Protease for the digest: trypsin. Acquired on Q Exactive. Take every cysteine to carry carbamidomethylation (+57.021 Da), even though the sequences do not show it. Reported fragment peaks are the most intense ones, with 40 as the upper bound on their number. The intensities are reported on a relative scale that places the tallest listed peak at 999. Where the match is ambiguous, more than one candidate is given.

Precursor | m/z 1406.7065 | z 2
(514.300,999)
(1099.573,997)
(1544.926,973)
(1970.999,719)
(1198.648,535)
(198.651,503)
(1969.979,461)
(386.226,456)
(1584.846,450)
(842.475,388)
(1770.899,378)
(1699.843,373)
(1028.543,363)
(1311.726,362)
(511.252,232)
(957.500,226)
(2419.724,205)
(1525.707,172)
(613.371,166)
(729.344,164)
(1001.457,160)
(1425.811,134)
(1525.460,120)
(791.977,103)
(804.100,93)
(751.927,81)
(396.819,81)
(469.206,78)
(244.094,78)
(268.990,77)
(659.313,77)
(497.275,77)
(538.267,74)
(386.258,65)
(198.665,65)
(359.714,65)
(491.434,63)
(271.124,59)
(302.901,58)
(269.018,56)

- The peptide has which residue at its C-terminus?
  R (arginine).

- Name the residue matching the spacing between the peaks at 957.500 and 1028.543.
  The step is 71.043; alanine (A) has residue mass 71.037 and matches it.

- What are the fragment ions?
  514.300  y4
613.371  y5 +V
842.475  y7 +TQ
957.500  y8 +D
1028.543  y9 +A
1099.573  y10 +A
1198.648  y11 +V
1311.726  y12 +I
1584.846  y14 +CI
1770.899  y16 +AD
1970.999  y18 +AE
244.094  b2 +NE
729.344  b7
497.275  y4-NH3
511.252  b5-H2O

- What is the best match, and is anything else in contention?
  NELTAAEIAEADCIIVAADTQVPLER (almost certain, 99%)

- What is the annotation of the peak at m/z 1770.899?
  For m/z 1770.899, the assignment is y16: the last 16 residues (ADCIIVAADTQVPLER), charge 1+.

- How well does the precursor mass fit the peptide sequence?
  m/z (calc) = 1406.7053; error = +0.9 ppm.